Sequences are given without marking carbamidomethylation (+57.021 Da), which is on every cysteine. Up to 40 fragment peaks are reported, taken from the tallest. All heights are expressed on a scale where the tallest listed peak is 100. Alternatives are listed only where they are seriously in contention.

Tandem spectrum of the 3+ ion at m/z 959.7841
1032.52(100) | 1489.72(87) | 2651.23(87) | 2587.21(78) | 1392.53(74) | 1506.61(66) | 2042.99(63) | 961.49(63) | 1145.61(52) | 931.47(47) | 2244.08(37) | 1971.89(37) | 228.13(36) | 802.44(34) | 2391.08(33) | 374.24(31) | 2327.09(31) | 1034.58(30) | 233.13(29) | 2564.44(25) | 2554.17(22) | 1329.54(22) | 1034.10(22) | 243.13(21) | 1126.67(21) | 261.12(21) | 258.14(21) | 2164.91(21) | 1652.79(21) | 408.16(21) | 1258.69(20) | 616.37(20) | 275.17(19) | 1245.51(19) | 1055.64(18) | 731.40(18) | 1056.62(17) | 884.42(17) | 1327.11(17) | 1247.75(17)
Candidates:
  INPYM[Oxidation]SNPCHIEM[Oxidation]ILTEADEIVQK	fairly high, 90%
PTMs: oxidation on M5 and oxidation on M13
Elemental formula: C123H197N31O42S3
Monoisotopic mass: 2876.3395 Da
Explained intensity: 29%
Protein match: Large ribosomal subunit protein uL22 (SMACR_02562, A0A8S8ZDH9)
Location: 136-159
Order taken from the database: I1-N2, P3-M13, E20-I21, Q23-K24
Ions assigned: 228.13 (b2), 258.14 (y2-NH3), 275.17 (y2), 374.24 (y3), 408.16 (internal-PYM[Oxidation]), 616.37 (y5), 731.40 (y6), 802.44 (y7), 931.47 (y8), 1032.52 (y9), 1145.61 (y10), 1258.69 (y11)

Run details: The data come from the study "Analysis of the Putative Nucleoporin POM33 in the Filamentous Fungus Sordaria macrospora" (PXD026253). This one is from Sordaria macrospora. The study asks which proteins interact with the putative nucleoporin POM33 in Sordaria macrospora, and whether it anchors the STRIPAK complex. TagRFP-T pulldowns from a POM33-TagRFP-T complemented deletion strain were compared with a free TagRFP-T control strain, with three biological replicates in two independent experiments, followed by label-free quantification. The sample: material: mycelium; medium: biomalt maize medium (BMM), liquid; time: 3 days growth; extract: anti-TagRFP-T pulldown, in-gel tryptic digest. The peptides come from proteins digested with trypsin. Which instrument? Q Exactive HF. Fragment peaks have been charge-reduced to 1+ wherever their charge could be determined.